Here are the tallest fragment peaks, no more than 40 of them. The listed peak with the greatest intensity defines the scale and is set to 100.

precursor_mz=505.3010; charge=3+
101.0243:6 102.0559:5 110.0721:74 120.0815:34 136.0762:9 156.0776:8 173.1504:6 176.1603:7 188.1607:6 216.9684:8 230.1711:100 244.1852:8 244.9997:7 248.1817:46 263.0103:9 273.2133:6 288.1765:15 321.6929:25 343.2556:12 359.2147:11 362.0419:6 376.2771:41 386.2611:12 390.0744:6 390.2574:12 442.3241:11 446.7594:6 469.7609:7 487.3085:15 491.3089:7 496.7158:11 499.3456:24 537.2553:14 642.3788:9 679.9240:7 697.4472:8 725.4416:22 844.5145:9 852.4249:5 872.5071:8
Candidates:
- [TMT6plex]-LVGPEFHEK[TMT6plex] (prob. 99%)
Calculated mass: 1512.8706 Da; Bond coverage: 6 of 8
Identified fragments:
101.0243 6 n/a
102.0559 5 imm. E
110.0721 74 imm. H
120.0815 34 imm. F
136.0762 9 n/a
156.0776 8 n/a
173.1504 6 n/a
176.1603 7 n/a
188.1607 6 n/a
216.9684 8 n/a
230.1711 100 intact tag
244.1852 8 n/a
244.9997 7 n/a
248.1817 46 n/a
263.0103 9 n/a
273.2133 6 n/a
288.1765 15 n/a
321.6929 25 y(3)(2+)
343.2556 12 b(1)
359.2147 11 n/a
362.0419 6 n/a
376.2771 41 y(1)
386.2611 12 n/a
390.0744 6 n/a
390.2574 12 n/a
442.3241 11 b(2)
446.7594 6 n/a
469.7609 7 n/a
487.3085 15 y(2)-H2O
491.3089 7 n/a
496.7158 11 n/a
499.3456 24 b(3)
537.2553 14 n/a
642.3788 9 y(3)
679.9240 7 n/a
697.4472 8 a(5)
725.4416 22 b(5)
844.5145 9 a(6)
852.4249 5 n/a
872.5071 8 b(6)

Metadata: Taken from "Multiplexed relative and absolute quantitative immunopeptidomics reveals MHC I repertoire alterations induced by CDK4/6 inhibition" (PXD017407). Material from Homo sapiens was analysed. The study develops a quantitative immunopeptidomics platform that uses heavy isotope-coded peptide MHC standards and TMT multiplexing to measure MHC class I peptide repertoire changes. Melanoma cell lines were treated with the CDK4/6 inhibitor palbociclib (1 or 10 µM, 72 h) or DMSO, with three biological replicates per condition pooled into TMT 6-plex runs; interferon-gamma stimulation was also profiled. MHC class I peptides immunoprecipitated with heavy-labelled hipMHC standards added, size-exclusion filtered, TMT 6-plex labelled, SP3 cleanup; C18 trap and analytical capillary column, Q Exactive HF-X. Proteolytic enzyme: trypsin. Method used for fragmentation: HCD.